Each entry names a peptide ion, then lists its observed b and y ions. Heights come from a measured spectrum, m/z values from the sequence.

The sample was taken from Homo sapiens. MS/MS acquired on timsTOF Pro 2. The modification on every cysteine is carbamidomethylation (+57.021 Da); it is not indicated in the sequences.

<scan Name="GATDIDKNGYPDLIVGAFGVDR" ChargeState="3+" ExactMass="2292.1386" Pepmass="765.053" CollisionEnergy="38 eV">
<Mz>290.15 345.14 361.19 389.21 410.72 446.24 458.22 467.26 518.24 573.25 581.32 593.30 624.28 629.84 664.34 680.82 721.36 737.36 815.39 820.43 860.95 872.41 933.52 1032.52 1035.47 1046.60 1132.53 1247.55 1258.68 1360.64</Mz>
<RelativeIntensity>12 34 23 12 6 23 30 15 21 25 5 31 46 10 32 24 100 6 5 59 7 25 26 16 27 12 7 10 5 27</RelativeIntensity>
<label>"y2" "b4" "y7^2" "y3" "y8^2" "y4" "b5" "y9^2" "b10^2" "b6" "y11^2" "y5" "b12^2" "y12^2" "y6" "b13^2" "y7" "b14^2" "b8" "y8" "y16^2" "b9" "y9" "y19^2" "b10" "y10" "b11" "b12" "y12" "b13"</label>
</scan>

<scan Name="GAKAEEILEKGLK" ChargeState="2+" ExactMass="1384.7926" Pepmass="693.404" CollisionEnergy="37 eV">
<Mz>317.22 328.20 445.31 457.24 574.36 586.28 687.44 699.37 800.52 812.45 929.57 941.49 1058.61 1069.59 1129.65 1239.69 1257.74</Mz>
<RelativeIntensity>46 92 32 59 79 20 100 26 20 35 23 34 42 10 67 10 10</RelativeIntensity>
<label>"y3" "b4" "y4" "b5" "y5" "b6" "y6" "b7" "y7" "b8" "y8" "b9" "y9" "b10" "y10" "b12" "y11"</label>
</scan>

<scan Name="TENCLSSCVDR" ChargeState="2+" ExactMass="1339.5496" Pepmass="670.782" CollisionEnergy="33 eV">
<Mz>231.10 505.17 549.24 618.26 723.31 836.39 996.42 1110.47</Mz>
<RelativeIntensity>19 16 82 57 60 100 75 61</RelativeIntensity>
<label>"b2" "b4" "y4" "b5" "y6" "y7" "y8" "y9"</label>
</scan>

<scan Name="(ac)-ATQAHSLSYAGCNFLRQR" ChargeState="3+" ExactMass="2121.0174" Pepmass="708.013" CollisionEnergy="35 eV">
<Mz>276.13 343.16 414.20 417.24 497.26 525.77 551.26 561.29 638.29 642.82 686.33 702.30 742.88 751.37 786.39 838.41 854.92 890.44 954.47 974.46 1004.99</Mz>
<RelativeIntensity>9 28 34 48 10 20 46 23 23 41 53 9 73 21 100 35 39 42 39 39 20</RelativeIntensity>
<label>"b5^2" "b3" "b4" "y6^2" "y7^2" "y8^2" "b5" "y9^2" "b6" "y10^2" "y11^2" "b13^2" "y12^2" "b7" "y13^2" "b8" "y14^2" "y15^2" "y16^2" "b17^2" "y17^2"</label>
</scan>

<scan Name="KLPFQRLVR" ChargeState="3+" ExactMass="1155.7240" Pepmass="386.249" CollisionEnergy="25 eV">
<Mz>175.12 274.19 336.22 387.27 409.75 458.28 514.82 543.37 614.37 671.43 915.55</Mz>
<RelativeIntensity>19 5 31 5 42 100 77 18 11 29 12</RelativeIntensity>
<label>"y1" "y2" "y5^2" "y3" "y6^2" "y7^2" "y8^2" "y4" "b5" "y5" "y7"</label>
</scan>

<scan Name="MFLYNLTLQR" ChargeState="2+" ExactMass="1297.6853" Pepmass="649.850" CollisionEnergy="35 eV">
<Mz>279.12 303.18 392.20 416.26 517.31 555.26 630.39 669.31 744.44 907.50 1020.58 1167.65</Mz>
<RelativeIntensity>68 9 52 35 80 39 43 25 77 100 83 21</RelativeIntensity>
<label>"b2" "y2" "b3" "y3" "y4" "b4" "y5" "b5" "y6" "y7" "y8" "y9"</label>
</scan>